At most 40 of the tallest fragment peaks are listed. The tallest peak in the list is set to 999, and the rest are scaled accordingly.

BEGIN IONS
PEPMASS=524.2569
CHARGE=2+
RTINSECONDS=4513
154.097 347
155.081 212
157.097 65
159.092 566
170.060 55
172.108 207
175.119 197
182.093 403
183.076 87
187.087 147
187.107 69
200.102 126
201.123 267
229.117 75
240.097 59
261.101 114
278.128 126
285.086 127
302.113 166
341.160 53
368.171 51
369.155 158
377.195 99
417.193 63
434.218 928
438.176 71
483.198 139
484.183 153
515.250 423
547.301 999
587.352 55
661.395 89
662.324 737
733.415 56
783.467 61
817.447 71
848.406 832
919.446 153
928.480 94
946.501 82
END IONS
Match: QAWDLGVCR [99%]
Mods: none | Formula: C45H70N14O13S | Intensity explained: 81% | From protein: E3 ubiquitin-protein ligase TRIM21 (Trim21, D4ACF2) | Position in protein: 365-373 | Organism: Rattus norvegicus | Neutral mass: 1046.499 Da
Assignments:
internal GV: 157.097
imm. W: 159.092
a(2): 172.108
y(1): 175.119
b(2)-H2O: 182.093
b(2)-NH3: 183.076
b(2): 200.102
internal DL-CO: 201.123
internal DL: 229.117
y(2)-NH3: 261.101
y(2): 278.128
internal WD: 302.113
b(3)-H2O: 368.171
b(3)-NH3: 369.155
y(3): 377.195
y(4)-NH3: 417.193
y(4): 434.218
b(4)-H2O: 483.198
b(4)-NH3: 484.183
precursor-H2O²⁺: 515.250
y(5): 547.301
y(6): 662.324
y(7): 848.406
y(8): 919.446

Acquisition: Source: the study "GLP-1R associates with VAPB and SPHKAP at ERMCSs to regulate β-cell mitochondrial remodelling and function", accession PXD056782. Sample species: Rattus norvegicus. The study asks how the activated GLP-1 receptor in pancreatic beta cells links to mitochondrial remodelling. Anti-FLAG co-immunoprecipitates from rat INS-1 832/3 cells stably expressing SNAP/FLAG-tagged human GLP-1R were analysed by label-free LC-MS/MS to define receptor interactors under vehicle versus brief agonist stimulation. Sample conditions: material: beta cell line (insulinoma cells); extract: anti-FLAG co-immunoprecipitate, on-bead tryptic digest. The proteins had been digested by trypsin. MS/MS on Q Exactive, fragmentation by HCD.